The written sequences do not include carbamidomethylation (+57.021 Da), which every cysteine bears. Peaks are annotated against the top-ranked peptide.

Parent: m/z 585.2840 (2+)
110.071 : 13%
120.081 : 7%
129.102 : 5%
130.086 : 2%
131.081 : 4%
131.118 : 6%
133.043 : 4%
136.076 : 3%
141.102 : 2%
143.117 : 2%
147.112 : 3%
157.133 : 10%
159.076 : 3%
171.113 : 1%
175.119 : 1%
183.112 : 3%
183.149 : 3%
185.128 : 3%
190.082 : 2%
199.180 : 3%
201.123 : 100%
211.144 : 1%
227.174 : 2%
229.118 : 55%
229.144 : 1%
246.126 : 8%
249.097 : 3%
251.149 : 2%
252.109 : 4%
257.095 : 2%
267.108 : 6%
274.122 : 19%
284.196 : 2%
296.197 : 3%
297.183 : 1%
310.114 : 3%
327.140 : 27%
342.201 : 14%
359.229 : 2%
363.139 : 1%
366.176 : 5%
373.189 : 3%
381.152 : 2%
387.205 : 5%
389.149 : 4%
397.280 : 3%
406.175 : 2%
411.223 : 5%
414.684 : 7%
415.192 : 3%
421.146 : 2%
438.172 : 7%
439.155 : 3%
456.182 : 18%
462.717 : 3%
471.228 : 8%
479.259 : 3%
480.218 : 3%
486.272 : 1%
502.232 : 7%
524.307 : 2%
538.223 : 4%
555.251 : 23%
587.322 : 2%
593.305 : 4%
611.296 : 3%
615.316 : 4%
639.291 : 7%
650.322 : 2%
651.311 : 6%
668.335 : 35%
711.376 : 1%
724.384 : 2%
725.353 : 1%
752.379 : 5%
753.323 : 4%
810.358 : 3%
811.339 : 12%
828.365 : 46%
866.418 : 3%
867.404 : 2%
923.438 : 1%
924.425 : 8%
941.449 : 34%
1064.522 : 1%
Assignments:
mz,ion
190.082,y2
327.140,y3
456.182,y4
555.251,y5
668.335,y6
828.365,y7
414.684,y7^2+
941.449,y8
471.228,y8^2+
229.118,b2
342.201,b3
502.232,b4
615.316,b5
310.114,y3-17
438.172,y4-18
439.155,y4-17
538.223,y5-17
650.322,y6-18
651.311,y6-17
810.358,y7-18
811.339,y7-17
406.175,y7-17^2+
923.438,y8-18
924.425,y8-17
462.717,y8-17^2+
201.123,a2
587.322,a5
199.180,IL-28 internal
227.174,IL internal
246.126,LC-28 internal
249.097,EH-18 internal
252.109,HN internal
267.108,EH internal
274.122,LC internal
363.139,EHN-18 internal
366.176,VEH internal
373.189,CLV internal
381.152,EHN internal
387.205,ILC internal
479.259,LVEH internal
480.218,VEHN internal
486.272,LCLV internal
110.071,imm H
133.043,imm C(cam)
415.192,y7^2+ isotope
Hits:
#1 DILCLVEHNG | 99%
PTMs: only the fixed ones
Error: -1.0 ppm
Matched intensity: 81%
Bonds covered: 7 of 9
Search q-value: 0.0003
Measured neutral mass: 1168.553 Da
Peptide ends: one end was not made by the enzyme

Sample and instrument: Sample conditions: run type: standard; material: synthetic tryptic peptide pool. The peptide ions were fragmented by HCD; the mass spectrometer was Orbitrap Fusion ETD. The sample consists of synthetic peptides.